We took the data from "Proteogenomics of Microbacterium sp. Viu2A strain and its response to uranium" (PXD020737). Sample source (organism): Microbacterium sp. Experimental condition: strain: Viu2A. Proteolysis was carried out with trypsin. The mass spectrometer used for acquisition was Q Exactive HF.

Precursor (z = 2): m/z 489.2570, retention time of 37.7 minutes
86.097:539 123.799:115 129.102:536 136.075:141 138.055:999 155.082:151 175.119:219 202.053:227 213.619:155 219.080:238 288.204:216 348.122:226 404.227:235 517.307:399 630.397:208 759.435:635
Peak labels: y1 = 175.12, y4 = 404.23, y5 = 517.31, y6 = 630.40, y7 = 759.44, b2 = 219.08, b3 = 348.12, b2-CH4SO = 155.08, imm. L/I = 86.10
First choice: AM[Oxidation]ELIAASR (confidence 99%)
Elemental formula: C40H72N12O14S; Error: -1.8 ppm; Matched intensity: 54%; Neutral mass: 976.499 Da